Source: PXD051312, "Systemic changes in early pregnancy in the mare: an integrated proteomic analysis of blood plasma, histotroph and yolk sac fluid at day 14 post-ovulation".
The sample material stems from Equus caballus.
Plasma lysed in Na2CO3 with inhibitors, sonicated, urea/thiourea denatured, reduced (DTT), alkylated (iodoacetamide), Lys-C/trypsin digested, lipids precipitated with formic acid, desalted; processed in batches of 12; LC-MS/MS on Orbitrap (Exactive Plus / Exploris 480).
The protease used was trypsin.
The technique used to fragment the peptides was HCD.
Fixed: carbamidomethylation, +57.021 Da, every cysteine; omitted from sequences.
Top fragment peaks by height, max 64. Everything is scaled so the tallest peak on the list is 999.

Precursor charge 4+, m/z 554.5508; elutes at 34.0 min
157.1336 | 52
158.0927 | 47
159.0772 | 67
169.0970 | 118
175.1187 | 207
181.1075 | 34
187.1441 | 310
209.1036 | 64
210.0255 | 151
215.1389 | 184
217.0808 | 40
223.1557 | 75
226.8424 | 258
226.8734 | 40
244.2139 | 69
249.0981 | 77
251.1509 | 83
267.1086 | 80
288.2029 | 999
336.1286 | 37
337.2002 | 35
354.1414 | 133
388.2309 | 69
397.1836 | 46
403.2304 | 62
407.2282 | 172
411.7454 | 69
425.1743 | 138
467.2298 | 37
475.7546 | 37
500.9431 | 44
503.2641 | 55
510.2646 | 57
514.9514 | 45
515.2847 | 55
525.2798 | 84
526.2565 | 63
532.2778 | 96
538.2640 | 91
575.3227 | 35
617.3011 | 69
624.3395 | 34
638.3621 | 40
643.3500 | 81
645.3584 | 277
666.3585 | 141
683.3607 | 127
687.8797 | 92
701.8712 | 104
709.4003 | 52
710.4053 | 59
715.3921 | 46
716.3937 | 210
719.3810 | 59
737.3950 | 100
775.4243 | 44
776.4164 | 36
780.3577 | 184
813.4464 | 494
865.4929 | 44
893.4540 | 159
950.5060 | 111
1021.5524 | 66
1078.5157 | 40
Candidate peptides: {"ASEHLKALSEKAHPALEDLR": 0.99}
Chemical formula: C96H159N29O31
Mass error: -0.7 ppm
Matched intensity: 67%
Cleavages seen: 17 of 19
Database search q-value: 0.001
From protein: Apolipoprotein A-I (APOA1, A0A9L0RR06)
Measured neutral mass: 2214.174 Da
Stretches of unproven order: E3-H4, S9-E10
Ion assignments:
157.1336 | 52 = none
158.0927 | 47 = y1-NH3
159.0772 | 67 = b2
169.0970 | 118 = internal PA
175.1187 | 207 = y1
181.1075 | 34 = internal AH-CO
187.1441 | 310 = none
209.1036 | 64 = internal AH
210.0255 | 151 = none
215.1389 | 184 = none
217.0808 | 40 = internal SE
223.1557 | 75 = internal HL-CO
226.8424 | 258 = none
226.8734 | 40 = none
244.2139 | 69 = none
249.0981 | 77 = internal EH-H2O
251.1509 | 83 = internal HL
267.1086 | 80 = internal EH
288.2029 | 999 = y2
336.1286 | 37 = internal SEH-H2O
337.2002 | 35 = internal KAH
354.1414 | 133 = internal SEH
388.2309 | 69 = none
397.1836 | 46 = a4
403.2304 | 62 = y3
407.2282 | 172 = y7++
411.7454 | 69 = none
425.1743 | 138 = b4
467.2298 | 37 = none
475.7546 | 37 = y8++
500.9431 | 44 = none
503.2641 | 55 = none
510.2646 | 57 = a5
514.9514 | 45 = none
515.2847 | 55 = none
525.2798 | 84 = none
526.2565 | 63 = none
532.2778 | 96 = y4
538.2640 | 91 = b5
575.3227 | 35 = y10++
617.3011 | 69 = none
624.3395 | 34 = b12-H2O++
638.3621 | 40 = a6
643.3500 | 81 = none
645.3584 | 277 = y5
666.3585 | 141 = b6
683.3607 | 127 = y12++
687.8797 | 92 = none
701.8712 | 104 = b13++
709.4003 | 52 = a7
710.4053 | 59 = none
715.3921 | 46 = y19+++
716.3937 | 210 = y6
719.3810 | 59 = b7-H2O
737.3950 | 100 = b7
775.4243 | 44 = y14++
776.4164 | 36 = none
780.3577 | 184 = none
813.4464 | 494 = y7
865.4929 | 44 = none
893.4540 | 159 = none
950.5060 | 111 = y8
1021.5524 | 66 = y9
1078.5157 | 40 = none